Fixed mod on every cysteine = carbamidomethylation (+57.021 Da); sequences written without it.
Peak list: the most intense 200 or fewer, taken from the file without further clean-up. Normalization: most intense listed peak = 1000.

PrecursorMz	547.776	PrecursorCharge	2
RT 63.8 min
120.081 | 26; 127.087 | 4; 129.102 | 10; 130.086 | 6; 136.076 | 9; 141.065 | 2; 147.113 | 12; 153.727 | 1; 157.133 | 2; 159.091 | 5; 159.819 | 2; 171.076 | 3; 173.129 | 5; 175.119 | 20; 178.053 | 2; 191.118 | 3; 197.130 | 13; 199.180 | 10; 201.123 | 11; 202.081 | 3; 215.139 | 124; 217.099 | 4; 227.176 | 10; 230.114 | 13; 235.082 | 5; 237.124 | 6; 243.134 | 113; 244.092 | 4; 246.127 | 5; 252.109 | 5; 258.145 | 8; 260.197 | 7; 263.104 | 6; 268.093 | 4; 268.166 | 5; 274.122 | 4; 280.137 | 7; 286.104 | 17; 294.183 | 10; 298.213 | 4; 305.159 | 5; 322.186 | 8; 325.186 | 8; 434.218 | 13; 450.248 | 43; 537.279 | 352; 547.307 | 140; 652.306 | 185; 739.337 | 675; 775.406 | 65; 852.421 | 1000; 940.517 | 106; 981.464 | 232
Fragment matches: 175.119 = y1, 322.186 = y2, 450.248 = y4, 537.279 = y5, 652.306 = y6, 739.337 = y7, 852.421 = y8, 981.464 = y9, 243.134 = b2, 305.159 = y2-NH3, 215.139 = a2, 173.129 = internal-LS-CO, 201.123 = internal-LS, 120.081 = Imm-F
Peptide: LELSDSGAFR
Estimated confidence: 0.99
Modified residues: none
Monoisotopic mass: 1093.5404 Da
Share of listed intensity explained: 84%
Cleavages seen: 8 of 9
From protein: Adipocyte plasma membrane-associated protein (APMAP, Q9HDC9)
Protein positions: 365-374
Taxon: Homo sapiens
Measured neutral mass: 1093.537 Da
Order not fixed by the main ion series: G7-A8

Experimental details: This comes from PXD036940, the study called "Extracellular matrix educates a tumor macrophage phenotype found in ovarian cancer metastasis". The sample was obtained from Homo sapiens. Experimental condition: clinical group: ovarian cancer metastasis; extract: ECM enrichment, urea solubilization, trypsin digest. The digesting enzyme was trypsin. Instrument of acquisition: Q Exactive.